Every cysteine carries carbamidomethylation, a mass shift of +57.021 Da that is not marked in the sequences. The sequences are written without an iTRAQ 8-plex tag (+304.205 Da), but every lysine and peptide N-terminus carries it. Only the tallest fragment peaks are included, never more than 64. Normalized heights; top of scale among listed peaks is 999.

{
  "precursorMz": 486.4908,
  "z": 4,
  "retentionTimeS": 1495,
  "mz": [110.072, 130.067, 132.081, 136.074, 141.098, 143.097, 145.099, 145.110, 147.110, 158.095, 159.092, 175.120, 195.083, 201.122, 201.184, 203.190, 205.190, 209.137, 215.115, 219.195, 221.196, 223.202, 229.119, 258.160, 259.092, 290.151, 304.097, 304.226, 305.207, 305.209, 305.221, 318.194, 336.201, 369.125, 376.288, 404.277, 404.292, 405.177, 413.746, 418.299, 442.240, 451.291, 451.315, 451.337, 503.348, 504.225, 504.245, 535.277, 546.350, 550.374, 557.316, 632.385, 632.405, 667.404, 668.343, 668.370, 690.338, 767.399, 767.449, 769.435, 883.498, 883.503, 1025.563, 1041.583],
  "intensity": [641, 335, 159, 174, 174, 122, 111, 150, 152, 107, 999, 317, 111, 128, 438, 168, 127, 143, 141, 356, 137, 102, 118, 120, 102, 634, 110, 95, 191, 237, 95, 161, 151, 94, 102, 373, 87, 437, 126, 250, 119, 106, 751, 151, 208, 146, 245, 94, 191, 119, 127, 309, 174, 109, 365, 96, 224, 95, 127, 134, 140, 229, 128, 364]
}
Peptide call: VVEHGGWPSWVDDR (99%)
Modified residues: only the fixed ones
Molecular formula: C81[13C]7H127N24[15N]O25
Error: -15.4 ppm
Intensity explained: 34%
Bond coverage: 9 of 13
Organism: Arachis hypogaea
Measured neutral mass: 1941.934 Da
Order taken from the database: H4-G5, W7-W10
Marked peaks: 110.07 is Imm-H | 158.10 is y(1)-NH3 | 159.09 is Imm-W | 175.12 is y(1) | 290.15 is y(2) | 376.29 is a(1) | 404.28 is b(1) | 405.18 is y(3) | 413.75 is b(5)++ | 503.35 is b(2) | 504.25 is y(4) | 632.39 is b(3) | 883.50 is b(6)

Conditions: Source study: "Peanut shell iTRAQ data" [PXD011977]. The material is from Arachis hypogaea. Experimental condition: run type: fraction series; material: shell; extract: high-pH reversed-phase peptide fraction; itraq channels: mixed treatment conditions. The protease used was trypsin. Instrument = TripleTOF 5600.